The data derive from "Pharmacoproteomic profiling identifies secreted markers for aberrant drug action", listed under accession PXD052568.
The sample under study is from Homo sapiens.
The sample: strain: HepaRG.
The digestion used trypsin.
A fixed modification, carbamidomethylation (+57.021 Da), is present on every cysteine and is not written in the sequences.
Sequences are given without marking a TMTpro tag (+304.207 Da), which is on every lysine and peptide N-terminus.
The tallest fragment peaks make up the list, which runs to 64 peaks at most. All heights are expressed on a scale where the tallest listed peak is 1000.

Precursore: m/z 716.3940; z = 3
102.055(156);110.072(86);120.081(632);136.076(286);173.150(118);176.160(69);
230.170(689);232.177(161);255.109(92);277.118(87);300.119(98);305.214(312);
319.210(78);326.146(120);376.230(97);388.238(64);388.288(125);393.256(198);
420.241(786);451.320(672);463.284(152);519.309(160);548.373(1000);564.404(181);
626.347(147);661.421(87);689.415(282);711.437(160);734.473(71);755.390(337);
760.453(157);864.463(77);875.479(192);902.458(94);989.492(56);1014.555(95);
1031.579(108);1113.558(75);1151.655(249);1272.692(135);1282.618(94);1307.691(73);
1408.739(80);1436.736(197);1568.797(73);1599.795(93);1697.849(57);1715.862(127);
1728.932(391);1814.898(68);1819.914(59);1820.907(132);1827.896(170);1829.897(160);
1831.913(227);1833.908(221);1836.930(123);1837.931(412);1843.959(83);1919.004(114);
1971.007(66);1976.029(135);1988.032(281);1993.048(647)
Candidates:
- DVGLADRFEEYPK (prob. 0.99)
Molecular formula: C85[13C]14H153N19[15N]4O29
Monoisotopic mass: 2146.1556 Da
Intensity explained: 45%
Protein: N(6)-adenosine-methyltransferase non-catalytic subunit METTL14 (METTL14, Q9HCE5)
Matched peaks: {"imm. E": 102.06, "imm. F": 120.08, "imm. Y": 136.08, "tag ion": 305.21, "b1": 420.24, "y1": 451.32, "b2": 519.31, "y2": 548.37, "a4": 661.42, "b4": 689.42, "y3": 711.44, "b5": 760.45, "y12(2+)": 864.46, "b6": 875.48, "b7-17": 1014.56, "b7": 1031.58, "y7": 1272.69, "b9": 1307.69, "a10": 1408.74, "b10": 1436.74, "b11": 1599.80}